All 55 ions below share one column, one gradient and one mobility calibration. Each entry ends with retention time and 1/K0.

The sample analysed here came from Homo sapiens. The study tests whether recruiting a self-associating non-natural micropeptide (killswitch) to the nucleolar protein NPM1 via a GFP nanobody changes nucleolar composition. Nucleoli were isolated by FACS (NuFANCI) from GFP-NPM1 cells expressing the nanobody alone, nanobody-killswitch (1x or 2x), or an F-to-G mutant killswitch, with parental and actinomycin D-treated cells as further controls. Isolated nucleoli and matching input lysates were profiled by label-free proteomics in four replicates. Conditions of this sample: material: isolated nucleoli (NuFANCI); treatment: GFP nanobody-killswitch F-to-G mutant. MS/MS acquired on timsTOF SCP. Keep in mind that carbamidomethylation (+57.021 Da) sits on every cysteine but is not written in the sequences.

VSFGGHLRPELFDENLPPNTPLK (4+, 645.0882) RT 43.5 min; 1/K0 = 0.939
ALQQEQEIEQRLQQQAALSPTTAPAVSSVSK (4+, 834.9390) RT 41.1 min; 1/K0 = 1.051
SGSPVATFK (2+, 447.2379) RT 19.8 min; 1/K0 = 0.735
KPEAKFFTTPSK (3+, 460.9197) RT 19.2 min; 1/K0 = 0.784
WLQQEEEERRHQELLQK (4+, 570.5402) RT 21.6 min; 1/K0 = 0.811
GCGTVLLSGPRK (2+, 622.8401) RT 20.1 min; 1/K0 = 0.939
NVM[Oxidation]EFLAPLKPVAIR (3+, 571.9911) RT 45.0 min; 1/K0 = 0.877
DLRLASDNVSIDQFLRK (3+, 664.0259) RT 43.7 min; 1/K0 = 0.925
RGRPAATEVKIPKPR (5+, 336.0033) RT 15.3 min; 1/K0 = 0.681
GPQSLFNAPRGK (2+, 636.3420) RT 23.2 min; 1/K0 = 0.940
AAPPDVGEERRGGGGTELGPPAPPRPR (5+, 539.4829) RT 22.4 min; 1/K0 = 0.832
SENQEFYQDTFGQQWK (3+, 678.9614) RT 38.7 min; 1/K0 = 0.903
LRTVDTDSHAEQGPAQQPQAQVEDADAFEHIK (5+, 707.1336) RT 29.7 min; 1/K0 = 0.954
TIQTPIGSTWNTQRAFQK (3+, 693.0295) RT 35.5 min; 1/K0 = 0.891
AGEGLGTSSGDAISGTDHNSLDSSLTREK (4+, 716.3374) RT 27.7 min; 1/K0 = 0.971
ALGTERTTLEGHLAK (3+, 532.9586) RT 20.1 min; 1/K0 = 0.826
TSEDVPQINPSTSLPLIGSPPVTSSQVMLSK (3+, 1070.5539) RT 54.2 min; 1/K0 = 1.116
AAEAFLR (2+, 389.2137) RT 22.7 min; 1/K0 = 0.730
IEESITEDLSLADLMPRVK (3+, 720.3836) RT 54.5 min; 1/K0 = 0.963
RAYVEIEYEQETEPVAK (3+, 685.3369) RT 29.0 min; 1/K0 = 0.940
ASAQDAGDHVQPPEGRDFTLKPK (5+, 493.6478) RT 23.8 min; 1/K0 = 0.811
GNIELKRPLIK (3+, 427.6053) RT 23.0 min; 1/K0 = 0.749
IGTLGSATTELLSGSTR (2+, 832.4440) RT 40.9 min; 1/K0 = 1.072
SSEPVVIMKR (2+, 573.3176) RT 20.4 min; 1/K0 = 0.884
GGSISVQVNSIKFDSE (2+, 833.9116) RT 38.3 min; 1/K0 = 1.048
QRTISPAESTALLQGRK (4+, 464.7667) RT 25.3 min; 1/K0 = 0.797
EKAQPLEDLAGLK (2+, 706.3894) RT 34.0 min; 1/K0 = 0.974
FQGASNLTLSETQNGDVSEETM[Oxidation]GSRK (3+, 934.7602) RT 27.4 min; 1/K0 = 1.058
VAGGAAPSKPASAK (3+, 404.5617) RT 11.0 min; 1/K0 = 0.756
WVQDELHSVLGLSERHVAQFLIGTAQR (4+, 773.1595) RT 57.3 min; 1/K0 = 0.980
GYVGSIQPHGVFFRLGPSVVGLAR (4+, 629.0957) RT 48.3 min; 1/K0 = 0.937
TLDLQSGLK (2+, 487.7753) RT 28.5 min; 1/K0 = 0.805
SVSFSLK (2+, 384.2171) RT 28.1 min; 1/K0 = 0.722
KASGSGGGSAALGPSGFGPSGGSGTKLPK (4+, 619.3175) RT 25.7 min; 1/K0 = 0.948
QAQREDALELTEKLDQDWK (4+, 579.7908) RT 39.7 min; 1/K0 = 0.772
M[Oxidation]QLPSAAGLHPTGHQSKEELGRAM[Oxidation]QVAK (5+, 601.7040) RT 30.2 min; 1/K0 = 0.901
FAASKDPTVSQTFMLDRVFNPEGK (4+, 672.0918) RT 45.3 min; 1/K0 = 0.903
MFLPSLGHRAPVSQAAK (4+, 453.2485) RT 31.1 min; 1/K0 = 0.784
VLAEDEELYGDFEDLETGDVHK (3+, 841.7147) RT 45.6 min; 1/K0 = 1.024
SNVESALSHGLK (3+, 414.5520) RT 24.2 min; 1/K0 = 0.728
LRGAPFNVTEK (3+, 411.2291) RT 23.6 min; 1/K0 = 0.729
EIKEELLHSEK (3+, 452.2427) RT 18.5 min; 1/K0 = 0.763
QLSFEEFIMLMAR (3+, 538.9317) RT 63.3 min; 1/K0 = 0.820
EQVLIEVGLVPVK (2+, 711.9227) RT 48.4 min; 1/K0 = 1.004
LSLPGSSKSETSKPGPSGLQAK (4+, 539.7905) RT 22.9 min; 1/K0 = 0.841
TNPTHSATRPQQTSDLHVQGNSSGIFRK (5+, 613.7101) RT 20.2 min; 1/K0 = 0.873
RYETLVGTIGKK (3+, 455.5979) RT 21.9 min; 1/K0 = 0.761
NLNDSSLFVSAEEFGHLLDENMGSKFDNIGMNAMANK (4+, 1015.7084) RT 62.3 min; 1/K0 = 1.208
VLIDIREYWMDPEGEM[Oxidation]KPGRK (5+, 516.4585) RT 42.7 min; 1/K0 = 0.758
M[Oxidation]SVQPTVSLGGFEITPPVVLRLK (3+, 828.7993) RT 57.4 min; 1/K0 = 1.041
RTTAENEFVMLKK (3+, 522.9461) RT 24.4 min; 1/K0 = 0.806
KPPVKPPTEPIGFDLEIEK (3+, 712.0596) RT 39.1 min; 1/K0 = 0.899
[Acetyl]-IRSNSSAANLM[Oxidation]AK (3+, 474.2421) RT 22.6 min; 1/K0 = 0.735
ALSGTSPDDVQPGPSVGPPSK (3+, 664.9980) RT 25.9 min; 1/K0 = 0.840
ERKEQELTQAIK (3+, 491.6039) RT 16.0 min; 1/K0 = 0.768